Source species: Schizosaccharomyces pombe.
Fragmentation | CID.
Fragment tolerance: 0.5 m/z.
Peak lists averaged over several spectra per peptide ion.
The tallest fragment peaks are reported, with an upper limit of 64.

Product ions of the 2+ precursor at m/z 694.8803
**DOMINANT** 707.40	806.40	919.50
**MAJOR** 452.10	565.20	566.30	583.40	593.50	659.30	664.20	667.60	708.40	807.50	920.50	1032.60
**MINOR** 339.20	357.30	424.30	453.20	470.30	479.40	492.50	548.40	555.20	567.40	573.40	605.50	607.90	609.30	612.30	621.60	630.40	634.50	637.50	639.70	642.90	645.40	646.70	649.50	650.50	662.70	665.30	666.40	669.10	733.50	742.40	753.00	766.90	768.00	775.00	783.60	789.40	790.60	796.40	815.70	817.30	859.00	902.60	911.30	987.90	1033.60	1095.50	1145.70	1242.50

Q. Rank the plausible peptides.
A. ENLLLVNNNAFK - near certain, 99%

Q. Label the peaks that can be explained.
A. 339.20 (b3-H2O), 357.30 (b3), 470.30 (b4), 479.40 (y4), 565.20 (b5-H2O), 573.40 (y10 2+), 583.40 (b5), 593.50 (y5), 630.40 (y11 2+), 707.40 (y6), 708.40 (y6 iso1), 789.40 (y7-NH3), 790.60 (y7-NH3 iso1), 796.40 (b7), 806.40 (y7), 807.50 (y7 iso1), 919.50 (y8), 920.50 (y8 iso1), 1032.60 (y9), 1033.60 (y9 iso1), 1095.50 (b10), 1145.70 (y10)